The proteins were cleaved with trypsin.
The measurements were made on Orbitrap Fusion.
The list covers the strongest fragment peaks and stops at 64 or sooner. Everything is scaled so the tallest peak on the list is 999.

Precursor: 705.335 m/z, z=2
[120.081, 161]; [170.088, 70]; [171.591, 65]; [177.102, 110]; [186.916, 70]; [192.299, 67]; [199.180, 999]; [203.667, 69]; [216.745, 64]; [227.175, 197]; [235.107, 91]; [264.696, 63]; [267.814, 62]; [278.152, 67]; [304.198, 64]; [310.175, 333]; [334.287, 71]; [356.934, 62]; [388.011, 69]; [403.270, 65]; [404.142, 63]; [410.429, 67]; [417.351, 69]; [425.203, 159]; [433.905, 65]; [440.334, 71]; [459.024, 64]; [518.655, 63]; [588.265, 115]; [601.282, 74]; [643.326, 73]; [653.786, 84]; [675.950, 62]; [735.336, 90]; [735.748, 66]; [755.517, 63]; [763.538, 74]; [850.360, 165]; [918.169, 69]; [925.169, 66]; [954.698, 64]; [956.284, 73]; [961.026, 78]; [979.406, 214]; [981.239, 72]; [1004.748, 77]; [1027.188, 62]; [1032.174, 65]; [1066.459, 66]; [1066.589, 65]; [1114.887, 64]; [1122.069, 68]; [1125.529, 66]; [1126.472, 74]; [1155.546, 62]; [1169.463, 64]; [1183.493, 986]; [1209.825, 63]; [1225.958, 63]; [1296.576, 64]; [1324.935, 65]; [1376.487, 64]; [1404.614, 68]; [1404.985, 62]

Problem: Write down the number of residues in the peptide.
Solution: 11 residues.

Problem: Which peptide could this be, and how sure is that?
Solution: LLGFEDFYDYK
Conf.: confident
Also possible: none close

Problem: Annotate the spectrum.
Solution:
* 199.180 = a2
* 1183.493 = y9
* 310.175 = y2
* 979.406 = y7
* 227.175 = b2
* 850.360 = y6
* 120.081 = imm F
* 425.203 = y3
* 588.265 = y4
* 735.336 = y5
* 1126.472 = y8
* 1296.576 = y10

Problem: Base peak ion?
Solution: m/z 199.180, ion a2, the first 2 residues (LL), charge 1+, minus CO.

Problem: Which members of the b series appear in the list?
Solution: b2.

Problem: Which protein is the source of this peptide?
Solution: Peptidase M3A/M3B catalytic domain-containing protein (CHLRE_01g023350v5, A0A2K3E673), residues 226 to 236.